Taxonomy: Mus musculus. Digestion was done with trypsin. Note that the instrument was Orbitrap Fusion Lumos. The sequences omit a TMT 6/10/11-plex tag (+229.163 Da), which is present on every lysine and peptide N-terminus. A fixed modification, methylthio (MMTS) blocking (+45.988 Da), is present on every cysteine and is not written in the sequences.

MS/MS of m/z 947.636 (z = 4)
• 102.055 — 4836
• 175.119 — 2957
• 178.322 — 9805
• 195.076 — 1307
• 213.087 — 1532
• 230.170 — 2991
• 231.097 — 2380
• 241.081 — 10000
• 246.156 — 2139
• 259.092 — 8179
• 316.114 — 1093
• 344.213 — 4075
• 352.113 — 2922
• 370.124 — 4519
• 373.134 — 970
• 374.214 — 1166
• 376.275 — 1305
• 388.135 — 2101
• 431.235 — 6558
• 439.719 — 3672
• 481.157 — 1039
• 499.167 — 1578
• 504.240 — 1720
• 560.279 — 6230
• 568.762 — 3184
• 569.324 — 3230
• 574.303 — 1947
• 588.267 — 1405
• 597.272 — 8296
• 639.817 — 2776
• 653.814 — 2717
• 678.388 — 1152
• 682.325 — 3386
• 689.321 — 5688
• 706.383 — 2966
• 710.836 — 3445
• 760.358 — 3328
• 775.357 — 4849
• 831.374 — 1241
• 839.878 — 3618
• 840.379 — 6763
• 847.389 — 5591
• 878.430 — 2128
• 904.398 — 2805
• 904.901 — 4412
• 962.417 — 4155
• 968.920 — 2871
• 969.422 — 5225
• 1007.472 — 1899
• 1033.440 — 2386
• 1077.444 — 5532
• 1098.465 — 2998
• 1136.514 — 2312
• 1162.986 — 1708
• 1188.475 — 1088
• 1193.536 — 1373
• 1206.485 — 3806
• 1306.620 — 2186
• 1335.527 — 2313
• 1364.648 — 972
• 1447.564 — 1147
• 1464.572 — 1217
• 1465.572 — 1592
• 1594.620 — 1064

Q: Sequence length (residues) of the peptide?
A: 33 residues long.

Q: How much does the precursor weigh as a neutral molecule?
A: The calculation (m/z − 1.00728) × 4 returns 3786.515 Da.

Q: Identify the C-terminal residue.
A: The residue is arginine (R).

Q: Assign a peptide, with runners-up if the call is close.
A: NPQHGDEEGLGGEEEEEEEEEEDDSAEEGGAAR 99%

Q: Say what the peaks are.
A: 102.055 [imm. E] | 175.119 [y1] | 230.170 [tag ion] | 231.097 [EE-CO internal] | 241.081 [EE-H2O internal] | 246.156 [y2] | 259.092 [EE internal] | 316.114 [EEG internal] | 344.213 [b1] | 370.124 [EEE-H2O internal] | 373.134 [GGEE internal] | 374.214 [y4] | 388.135 [EEE internal] | 431.235 [y5] | 439.719 [b6++] | 504.240 [b7++] | 560.279 [y6] | 568.762 [b8++] | 569.324 [b3] | 588.267 [b9-H2O++] | 597.272 [b9++] | 653.814 [b10++] | 678.388 [a4] | 682.325 [b11++] | 689.321 [y7] | 706.383 [b4] | 710.836 [b12++] | 760.358 [y8] | 775.357 [b13++] | 839.878 [b14++] | 840.379 [b14++ M+1] | 847.389 [y9] | 878.430 [b6] | 904.398 [b15++] | 904.901 [b15++ M+1] | 962.417 [y10] | 968.920 [b16++] | 969.422 [b16++ M+1] | 1007.472 [b7] | 1033.440 [b17++] | 1077.444 [y11] | 1136.514 [b8] | 1188.475 [y12-H2O] | 1193.536 [b9] | 1206.485 [y12] | 1306.620 [b10] | 1335.527 [y13] | 1464.572 [y14] | 1465.572 [y14 M+1]